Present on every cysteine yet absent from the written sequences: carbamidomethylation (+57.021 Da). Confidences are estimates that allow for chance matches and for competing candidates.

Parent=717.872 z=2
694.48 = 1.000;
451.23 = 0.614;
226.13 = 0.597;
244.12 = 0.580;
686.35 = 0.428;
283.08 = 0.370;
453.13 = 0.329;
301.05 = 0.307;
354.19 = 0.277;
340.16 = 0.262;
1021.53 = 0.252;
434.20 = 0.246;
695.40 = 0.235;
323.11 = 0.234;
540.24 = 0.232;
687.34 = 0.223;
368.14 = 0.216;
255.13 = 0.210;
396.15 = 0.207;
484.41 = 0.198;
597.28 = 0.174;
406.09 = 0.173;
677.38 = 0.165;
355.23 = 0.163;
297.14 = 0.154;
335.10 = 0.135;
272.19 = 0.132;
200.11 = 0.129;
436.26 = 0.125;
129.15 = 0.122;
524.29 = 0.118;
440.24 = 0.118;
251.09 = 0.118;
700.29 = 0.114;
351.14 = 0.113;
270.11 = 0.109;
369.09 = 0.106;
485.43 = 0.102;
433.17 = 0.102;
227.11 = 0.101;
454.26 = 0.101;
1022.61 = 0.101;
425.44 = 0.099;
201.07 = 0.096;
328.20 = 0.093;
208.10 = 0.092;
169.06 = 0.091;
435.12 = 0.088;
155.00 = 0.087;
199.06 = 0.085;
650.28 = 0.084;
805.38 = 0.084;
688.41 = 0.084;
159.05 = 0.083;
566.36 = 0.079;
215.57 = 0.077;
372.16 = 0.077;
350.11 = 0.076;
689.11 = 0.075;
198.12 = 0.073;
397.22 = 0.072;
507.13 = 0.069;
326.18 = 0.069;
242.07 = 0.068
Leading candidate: ENGLGAAQPGPAQPK
Est. probability: 99%
Competing matches: -
Modifications: none
Theoretical neutral mass: 1433.7263 Da
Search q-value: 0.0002
Neutral mass: 1433.729 Da
Matched peaks: {"y1-H2O": 129.15, "y2-H2O or b2-H2O": 226.13, "y2": 244.12, "b3-H2O": 283.08, "b3": 301.05, "y3-H2O": 354.19, "y3": 372.16, "b4-H2O": 396.15, "b5-H2O": 453.13, "b5-H2O M+1": 454.26, "b6-H2O": 524.29, "y5": 540.24, "y6": 597.28, "y7": 694.48, "y7 M+1": 695.40, "y8-NH3": 805.38, "y11": 1021.53, "y11 M+1": 1022.61}

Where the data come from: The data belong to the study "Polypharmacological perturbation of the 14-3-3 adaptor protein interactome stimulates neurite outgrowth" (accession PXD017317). Sample organism: Rattus norvegicus. Recorded for this sample: material: cortical neuron lysate; time: 7 days in vitro; extract: GST-14-3-3 epsilon pull-down. The protease here was trypsin. Spectra were acquired on Orbitrap Fusion. Fragments were measured at unit resolution, so match them within 0.5 m/z.